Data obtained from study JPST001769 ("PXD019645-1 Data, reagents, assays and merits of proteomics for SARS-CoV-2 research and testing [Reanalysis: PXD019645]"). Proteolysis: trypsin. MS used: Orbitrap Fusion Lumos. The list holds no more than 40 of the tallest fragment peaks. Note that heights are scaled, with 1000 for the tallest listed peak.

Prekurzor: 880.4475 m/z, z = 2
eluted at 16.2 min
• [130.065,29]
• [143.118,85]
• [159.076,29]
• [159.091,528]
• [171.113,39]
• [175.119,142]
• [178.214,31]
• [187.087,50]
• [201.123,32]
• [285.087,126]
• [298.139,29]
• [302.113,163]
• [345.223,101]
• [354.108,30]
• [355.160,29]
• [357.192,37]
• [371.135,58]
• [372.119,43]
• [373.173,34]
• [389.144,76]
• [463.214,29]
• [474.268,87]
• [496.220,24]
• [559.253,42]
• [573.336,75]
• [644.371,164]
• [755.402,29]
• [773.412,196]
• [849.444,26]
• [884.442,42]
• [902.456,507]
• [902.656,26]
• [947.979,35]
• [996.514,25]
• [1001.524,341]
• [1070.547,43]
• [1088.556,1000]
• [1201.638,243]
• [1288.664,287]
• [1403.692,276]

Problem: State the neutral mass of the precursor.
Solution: 1758.880 Da, the result of (m/z minus 1.00728) times 2.

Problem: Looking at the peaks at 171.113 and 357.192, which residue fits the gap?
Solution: The spacing comes out at 186.079. That corresponds to tryptophan (W), residue mass 186.079.

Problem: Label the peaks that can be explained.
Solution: 175.119: y1 +R; 345.223: y3 +AV; 474.268: y4 +E; 573.336: y5 +V; 644.371: y6 +A; 773.412: y7 +E; 902.456: y8 +E; 1001.524: y9 +V; 1088.556: y10 +S; 1201.638: y11 +L; 1288.664: y12 +S; 1403.692: y13 +D; 171.113: b2 +GL; 357.192: b3 +W; 559.253: b5 +DS; 755.402: y7-18; 884.442: y8-18; 1070.547: y10-18; 143.118: a2; 201.123: internal SL; 302.113: internal WD; 371.135: internal WDS-18; 389.144: internal WDS; 159.091: immonium W

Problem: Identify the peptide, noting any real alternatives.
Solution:
* GLWDSLSVEEAVEAVR [near certain, 99%]

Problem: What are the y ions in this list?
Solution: y1, y3, y4, y5, y6, y7, y8, y9, y10, y11, y12 and y13.

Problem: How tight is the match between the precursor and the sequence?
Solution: Against the calculated m/z of 880.4467, the error is +0.9 ppm.

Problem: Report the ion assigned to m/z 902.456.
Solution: m/z 902.456 is labelled y8, which refers to the last 8 residues (EEAVEAVR), charge 1+.

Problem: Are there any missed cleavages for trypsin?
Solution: Zero missed sites.